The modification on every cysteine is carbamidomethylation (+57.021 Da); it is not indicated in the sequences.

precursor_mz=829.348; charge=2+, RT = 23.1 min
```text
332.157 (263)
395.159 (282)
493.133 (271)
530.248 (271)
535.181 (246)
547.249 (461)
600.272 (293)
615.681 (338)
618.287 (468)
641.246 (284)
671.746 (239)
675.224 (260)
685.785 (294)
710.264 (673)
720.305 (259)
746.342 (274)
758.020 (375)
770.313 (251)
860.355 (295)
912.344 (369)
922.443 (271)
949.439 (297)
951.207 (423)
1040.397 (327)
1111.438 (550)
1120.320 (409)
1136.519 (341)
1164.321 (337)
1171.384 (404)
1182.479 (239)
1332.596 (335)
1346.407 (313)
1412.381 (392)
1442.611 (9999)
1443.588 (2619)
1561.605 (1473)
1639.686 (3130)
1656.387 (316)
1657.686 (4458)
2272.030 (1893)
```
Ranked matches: no peptide assigned

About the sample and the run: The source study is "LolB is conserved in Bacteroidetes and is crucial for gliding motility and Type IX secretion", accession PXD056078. The sample was prepared from Flavobacterium johnsoniae. Digestion of the proteins employed trypsin. The instrument in this experiment was timsTOF Pro.